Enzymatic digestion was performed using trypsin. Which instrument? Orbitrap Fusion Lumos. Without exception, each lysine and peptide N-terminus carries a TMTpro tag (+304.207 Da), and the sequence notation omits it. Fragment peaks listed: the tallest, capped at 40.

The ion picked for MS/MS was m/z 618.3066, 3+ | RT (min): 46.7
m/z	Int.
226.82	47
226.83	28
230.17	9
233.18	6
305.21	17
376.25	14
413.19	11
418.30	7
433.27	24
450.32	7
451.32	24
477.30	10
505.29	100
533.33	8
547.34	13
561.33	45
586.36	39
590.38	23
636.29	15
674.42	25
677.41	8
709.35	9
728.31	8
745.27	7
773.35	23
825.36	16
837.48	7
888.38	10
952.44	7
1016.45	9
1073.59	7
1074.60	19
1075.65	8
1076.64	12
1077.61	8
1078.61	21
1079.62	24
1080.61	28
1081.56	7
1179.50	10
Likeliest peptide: QQLYQDHQWM(ox)R
Reliability: 0.99
Share of listed intensity explained: 28%
Cleavages seen: 7 of 10
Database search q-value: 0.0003
Neutral mass: 1851.898 Da
Peaks accounted for: y4 636.29, y5 773.35, y6 888.38, y7 1016.45, y8 1179.50, b1 433.27, b2 561.33, b3 674.42, b4 837.48, y5-CH4SO 709.35, y7-CH4SO 952.44, tag ion 305.21